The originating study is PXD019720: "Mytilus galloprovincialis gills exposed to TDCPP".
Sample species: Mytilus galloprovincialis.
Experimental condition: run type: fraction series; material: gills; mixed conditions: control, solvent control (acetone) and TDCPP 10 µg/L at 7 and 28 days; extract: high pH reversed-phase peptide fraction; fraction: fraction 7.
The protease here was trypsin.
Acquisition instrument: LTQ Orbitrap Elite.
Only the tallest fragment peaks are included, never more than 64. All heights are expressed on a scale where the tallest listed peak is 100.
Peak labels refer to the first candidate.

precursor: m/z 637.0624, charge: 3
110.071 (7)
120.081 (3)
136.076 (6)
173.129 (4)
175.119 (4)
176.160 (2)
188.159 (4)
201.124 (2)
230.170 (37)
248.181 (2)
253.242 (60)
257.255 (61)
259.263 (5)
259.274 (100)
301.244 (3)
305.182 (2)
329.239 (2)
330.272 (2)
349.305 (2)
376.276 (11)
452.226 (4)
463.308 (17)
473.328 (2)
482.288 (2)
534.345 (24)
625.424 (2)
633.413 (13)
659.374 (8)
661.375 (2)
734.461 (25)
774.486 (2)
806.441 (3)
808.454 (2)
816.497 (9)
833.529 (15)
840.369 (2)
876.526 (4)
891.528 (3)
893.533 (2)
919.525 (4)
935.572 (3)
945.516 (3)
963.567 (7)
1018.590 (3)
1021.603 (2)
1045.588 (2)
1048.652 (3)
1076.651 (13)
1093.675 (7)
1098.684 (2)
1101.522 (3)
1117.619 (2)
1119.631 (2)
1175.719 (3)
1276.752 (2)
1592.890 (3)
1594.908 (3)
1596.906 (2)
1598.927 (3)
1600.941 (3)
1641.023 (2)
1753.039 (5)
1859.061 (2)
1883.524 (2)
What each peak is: 376.276 is y(1) +K(tmt); 463.308 is y(2) +S; 534.345 is y(3) +A; 633.413 is y(4) +V; 734.461 is y(5) +T; 833.529 is y(6) +V; 1093.675 is y(8) +FI; 816.497 is b(3) +(tmt)-NK(tmt)D; 963.567 is b(4) +F; 482.288 is b(4)^2; 1076.651 is b(5) +I; 1175.719 is b(6) +V; 774.486 is y(10)-H2O^2; 935.572 is a(4); 1048.652 is a(5); 120.081 is imm F; 230.170 is tag ion
Ranked matches:
1. (tmt)-NK(tmt)DFIVTVASK(tmt), probability 0.99
Modified residues: a TMT 6/10/11-plex tag on the N-terminus, a TMT 6/10/11-plex tag on K2 and a TMT 6/10/11-plex tag on K11; Elemental formula: C79[13C]12H152N17[15N]3O23; Theoretical neutral mass: 1908.1653 Da; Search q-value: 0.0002; Organism: Mytilus galloprovincialis; Neutral mass: 1908.165 Da